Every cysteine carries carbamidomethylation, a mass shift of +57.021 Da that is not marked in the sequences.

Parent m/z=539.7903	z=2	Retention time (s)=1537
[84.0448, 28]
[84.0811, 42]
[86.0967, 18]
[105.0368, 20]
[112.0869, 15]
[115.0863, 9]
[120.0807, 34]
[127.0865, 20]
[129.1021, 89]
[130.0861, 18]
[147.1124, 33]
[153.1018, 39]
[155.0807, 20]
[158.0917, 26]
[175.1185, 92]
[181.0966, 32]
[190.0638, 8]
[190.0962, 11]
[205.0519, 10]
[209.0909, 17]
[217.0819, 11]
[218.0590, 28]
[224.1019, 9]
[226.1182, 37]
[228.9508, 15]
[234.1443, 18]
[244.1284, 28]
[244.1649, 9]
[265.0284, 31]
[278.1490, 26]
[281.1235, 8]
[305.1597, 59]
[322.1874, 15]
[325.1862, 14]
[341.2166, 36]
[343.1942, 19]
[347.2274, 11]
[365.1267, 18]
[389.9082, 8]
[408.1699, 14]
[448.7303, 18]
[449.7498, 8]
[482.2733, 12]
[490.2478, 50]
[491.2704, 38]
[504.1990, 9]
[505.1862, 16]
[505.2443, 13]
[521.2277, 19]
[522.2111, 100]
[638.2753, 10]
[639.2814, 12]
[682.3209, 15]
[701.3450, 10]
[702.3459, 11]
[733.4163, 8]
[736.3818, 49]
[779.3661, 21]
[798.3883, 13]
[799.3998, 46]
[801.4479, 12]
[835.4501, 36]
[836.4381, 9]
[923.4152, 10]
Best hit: DKVSNSTLSK (0.99)
Matched intensity: 28% | Bonds covered: 6 of 9 | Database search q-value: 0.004 | Protein's organism: Macaca mulatta | Order not shown by the fragments: S4-T7
Assignments:
- 147.1124: y1
- 234.1443: y2
- 347.2274: y3
- 736.3818: y7
- 835.4501: y8
- 482.2733: y9^2+
- 244.1284: b2
- 343.1942: b3
- 129.1021: y1-H2O
- 130.0861: y1-NH3
- 226.1182: b2-H2O
- 325.1862: b3-H2O
- 84.0811: immonium K-NH3
- 86.0967: immonium L/I

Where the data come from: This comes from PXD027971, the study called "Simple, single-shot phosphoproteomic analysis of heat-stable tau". Species listed for the study: Macaca mulatta and Rattus norvegicus. Sample conditions: material: dorsolateral prefrontal cortex; time: 15.5 years of age; age group: young; extract: heat-stable fraction, total lysate (unenriched). The protease here was trypsin. The measurements were made on Q Exactive.